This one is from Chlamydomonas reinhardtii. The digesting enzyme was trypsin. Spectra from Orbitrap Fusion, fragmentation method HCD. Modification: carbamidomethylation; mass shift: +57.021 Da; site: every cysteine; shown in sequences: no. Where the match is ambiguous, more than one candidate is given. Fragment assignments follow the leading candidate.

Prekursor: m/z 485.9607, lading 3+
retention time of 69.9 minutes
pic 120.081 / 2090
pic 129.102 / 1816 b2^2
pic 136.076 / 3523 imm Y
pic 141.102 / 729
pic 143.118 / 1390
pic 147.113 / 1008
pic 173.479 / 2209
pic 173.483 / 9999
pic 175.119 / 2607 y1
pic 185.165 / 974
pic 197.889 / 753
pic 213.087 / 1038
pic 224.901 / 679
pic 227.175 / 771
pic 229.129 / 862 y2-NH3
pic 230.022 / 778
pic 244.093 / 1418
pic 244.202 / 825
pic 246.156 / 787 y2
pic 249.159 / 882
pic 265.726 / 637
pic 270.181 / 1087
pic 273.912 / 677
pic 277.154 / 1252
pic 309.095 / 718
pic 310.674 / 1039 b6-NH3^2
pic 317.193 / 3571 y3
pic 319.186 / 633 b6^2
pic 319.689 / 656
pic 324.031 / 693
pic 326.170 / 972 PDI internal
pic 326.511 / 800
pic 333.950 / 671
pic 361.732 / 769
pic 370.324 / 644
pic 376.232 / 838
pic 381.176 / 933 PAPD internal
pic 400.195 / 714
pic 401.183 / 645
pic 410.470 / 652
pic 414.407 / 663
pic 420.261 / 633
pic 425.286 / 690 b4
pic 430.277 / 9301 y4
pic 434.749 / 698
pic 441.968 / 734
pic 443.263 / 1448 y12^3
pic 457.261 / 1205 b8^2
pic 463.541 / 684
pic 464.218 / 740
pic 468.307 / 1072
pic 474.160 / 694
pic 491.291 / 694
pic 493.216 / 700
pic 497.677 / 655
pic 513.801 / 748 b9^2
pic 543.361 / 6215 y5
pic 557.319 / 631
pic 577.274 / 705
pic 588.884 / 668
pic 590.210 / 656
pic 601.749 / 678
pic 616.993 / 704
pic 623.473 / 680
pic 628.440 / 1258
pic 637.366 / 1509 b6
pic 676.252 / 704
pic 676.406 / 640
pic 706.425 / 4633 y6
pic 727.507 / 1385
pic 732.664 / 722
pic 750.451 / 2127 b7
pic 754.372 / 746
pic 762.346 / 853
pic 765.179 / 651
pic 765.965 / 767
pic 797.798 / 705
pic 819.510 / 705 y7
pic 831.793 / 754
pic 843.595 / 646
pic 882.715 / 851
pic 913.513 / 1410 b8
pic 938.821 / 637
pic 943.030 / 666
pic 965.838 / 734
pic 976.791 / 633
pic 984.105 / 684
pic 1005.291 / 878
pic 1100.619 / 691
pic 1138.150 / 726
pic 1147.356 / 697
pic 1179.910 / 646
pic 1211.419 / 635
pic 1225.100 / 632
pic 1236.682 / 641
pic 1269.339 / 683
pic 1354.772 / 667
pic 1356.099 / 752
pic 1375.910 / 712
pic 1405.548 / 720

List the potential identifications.
KKPAPDIYLLAAR
How sure: very strong, 99%